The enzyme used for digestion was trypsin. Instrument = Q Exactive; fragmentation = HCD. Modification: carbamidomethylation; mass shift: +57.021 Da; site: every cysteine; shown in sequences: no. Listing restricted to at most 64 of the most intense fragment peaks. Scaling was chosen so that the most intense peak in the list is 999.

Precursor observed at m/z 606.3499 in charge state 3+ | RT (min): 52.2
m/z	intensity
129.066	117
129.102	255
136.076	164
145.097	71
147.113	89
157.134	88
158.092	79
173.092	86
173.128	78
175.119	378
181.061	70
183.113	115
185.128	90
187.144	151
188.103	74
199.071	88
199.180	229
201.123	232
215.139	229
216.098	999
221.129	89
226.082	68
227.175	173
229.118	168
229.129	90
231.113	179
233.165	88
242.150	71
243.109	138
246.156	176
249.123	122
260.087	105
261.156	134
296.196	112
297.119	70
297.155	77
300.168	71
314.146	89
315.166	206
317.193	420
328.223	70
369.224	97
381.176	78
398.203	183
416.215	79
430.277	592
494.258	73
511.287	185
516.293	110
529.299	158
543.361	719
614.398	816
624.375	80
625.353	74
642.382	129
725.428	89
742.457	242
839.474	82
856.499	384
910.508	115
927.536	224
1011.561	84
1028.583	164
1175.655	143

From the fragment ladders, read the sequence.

For precursor m/z 606.3499 and charge 3+: neutral mass 1816.028 Da.

y-ion series, C-terminus onward, starting at 19.018 (water plus a proton):
y1 175.119: +156.101 = R
y2 246.156: +71.037 = A
y3 317.193: +71.037 = A
y4 430.277: +113.084 = L/I
y5 543.361: +113.084 = L/I
y6 614.398: +71.037 = A
y7 742.457: +128.059 = Q
y8 856.499: +114.042 = N
y9 927.536: +71.037 = A
y10 1028.583: +101.047 = T
y11 1175.655: +147.072 = F
From the final y ion to the whole peptide (MH+): 641.38 = a stretch of undetermined residues

b fragments, read from the N-terminus, starting with one proton (1.007):
b2 216.098: +215.091 = perhaps N + T, or Q + S (order unknown)
b3 315.166: +99.068 = V
b4 416.215: +101.049 = T
b5 529.299: +113.084 = L/I
b6 642.382: +113.083 = L/I

That gives <gap 215.091>VTLLFTANQALLAAR; these steps do not settle the rest. Mass does not tell L from I, so L stands for either.

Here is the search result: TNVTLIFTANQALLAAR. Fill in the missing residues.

215.091 Da is TN, whose residues add up to 215.091.
The whole peptide comes to 1816.021 Da, against 1816.028 measured.

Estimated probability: 99%
Matched peaks:
m/z 145.097: internal TA-CO
m/z 157.134: internal AL-CO
m/z 158.092: y1-NH3
m/z 173.092: internal TA
m/z 173.128: internal VT-CO
m/z 175.119: y1
m/z 183.113: internal VT-H2O
m/z 185.128: internal AL
m/z 187.144: internal TL-CO
m/z 188.103: a2
m/z 199.071: b2-NH3
m/z 199.180: internal LI-CO
m/z 201.123: internal VT
m/z 215.139: internal TL
m/z 216.098: b2
m/z 221.129: internal FT-CO
m/z 227.175: internal LI
m/z 229.129: y2-NH3
m/z 231.113: internal FT-H2O
m/z 243.109: internal NQ
m/z 246.156: y2
m/z 249.123: internal FT
m/z 297.155: b3-H2O
m/z 300.168: y3-NH3
m/z 314.146: internal ANQ
m/z 315.166: b3
m/z 317.193: y3
m/z 328.223: internal TLI
m/z 398.203: b4-H2O
m/z 416.215: b4
m/z 430.277: y4
m/z 511.287: b5-H2O
m/z 529.299: b5
m/z 543.361: y5
m/z 614.398: y6
m/z 624.375: b6-H2O
m/z 625.353: b6-NH3
m/z 642.382: b6
m/z 725.428: y7-NH3
m/z 742.457: y7
m/z 839.474: y8-NH3
m/z 856.499: y8
m/z 910.508: y9-NH3
m/z 927.536: y9
m/z 1011.561: y10-NH3
m/z 1028.583: y10
m/z 1175.655: y11